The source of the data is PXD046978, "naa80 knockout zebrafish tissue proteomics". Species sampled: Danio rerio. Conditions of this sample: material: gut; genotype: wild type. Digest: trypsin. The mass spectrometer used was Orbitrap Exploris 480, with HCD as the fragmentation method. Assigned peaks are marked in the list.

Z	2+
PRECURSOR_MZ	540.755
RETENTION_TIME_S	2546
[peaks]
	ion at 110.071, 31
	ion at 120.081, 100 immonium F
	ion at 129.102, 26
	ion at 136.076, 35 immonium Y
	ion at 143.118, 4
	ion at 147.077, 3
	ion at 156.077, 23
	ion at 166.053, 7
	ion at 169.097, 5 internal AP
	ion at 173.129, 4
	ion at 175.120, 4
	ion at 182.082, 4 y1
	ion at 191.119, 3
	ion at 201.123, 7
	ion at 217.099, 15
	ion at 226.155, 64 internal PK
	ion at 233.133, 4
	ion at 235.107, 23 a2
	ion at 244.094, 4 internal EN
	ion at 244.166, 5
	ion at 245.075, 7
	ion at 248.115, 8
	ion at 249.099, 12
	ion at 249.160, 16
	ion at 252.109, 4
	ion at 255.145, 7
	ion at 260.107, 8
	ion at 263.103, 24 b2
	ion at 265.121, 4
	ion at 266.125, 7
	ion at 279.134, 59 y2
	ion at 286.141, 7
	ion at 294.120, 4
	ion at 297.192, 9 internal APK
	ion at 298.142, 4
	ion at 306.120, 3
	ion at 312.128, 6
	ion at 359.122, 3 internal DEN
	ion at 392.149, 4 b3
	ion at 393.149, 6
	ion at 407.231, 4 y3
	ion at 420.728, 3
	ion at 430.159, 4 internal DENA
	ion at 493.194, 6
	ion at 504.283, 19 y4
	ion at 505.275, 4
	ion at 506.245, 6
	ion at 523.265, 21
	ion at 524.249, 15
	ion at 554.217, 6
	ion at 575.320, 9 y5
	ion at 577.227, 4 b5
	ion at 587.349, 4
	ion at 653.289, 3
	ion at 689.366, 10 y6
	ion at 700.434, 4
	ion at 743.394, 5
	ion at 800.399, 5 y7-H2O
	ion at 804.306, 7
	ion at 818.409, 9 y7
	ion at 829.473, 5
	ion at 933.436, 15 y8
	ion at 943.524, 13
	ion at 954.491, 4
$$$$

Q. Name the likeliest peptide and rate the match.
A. FDENAPKPY
Estimated probability: 0.99